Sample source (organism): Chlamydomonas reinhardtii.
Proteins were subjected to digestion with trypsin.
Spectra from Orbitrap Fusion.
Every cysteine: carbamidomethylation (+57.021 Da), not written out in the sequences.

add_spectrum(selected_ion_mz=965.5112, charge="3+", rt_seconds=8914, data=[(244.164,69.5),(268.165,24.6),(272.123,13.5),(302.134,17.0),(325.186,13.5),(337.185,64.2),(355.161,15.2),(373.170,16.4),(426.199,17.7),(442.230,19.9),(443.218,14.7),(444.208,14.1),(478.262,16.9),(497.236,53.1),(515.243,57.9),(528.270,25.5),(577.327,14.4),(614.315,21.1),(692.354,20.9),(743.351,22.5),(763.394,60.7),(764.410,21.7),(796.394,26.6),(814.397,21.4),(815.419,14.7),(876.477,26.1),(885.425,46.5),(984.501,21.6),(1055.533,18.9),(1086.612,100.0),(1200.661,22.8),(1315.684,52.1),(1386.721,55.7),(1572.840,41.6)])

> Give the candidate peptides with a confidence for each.
TAEAAAVEAAVAPAVSVADNPLLADVSFPK
Estimated probability: 99%

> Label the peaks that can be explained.
y2 244.164, y4 478.262, y5 577.327, y6 692.354, y7 763.394, y8 876.477, y10 1086.612, y11 1200.661, y12 1315.684, y13 1386.721, y15 1572.840, b3 302.134, b4 373.170, b5 444.208, b6 515.243, b7 614.315, b8 743.351, b9 814.397, b10 885.425, b11 984.501, b12 1055.533, b4-H2O 355.161, b5-H2O 426.199, b6-H2O 497.236, b9-H2O 796.394, VAP internal 268.165, AEA internal 272.123, NPL internal 325.186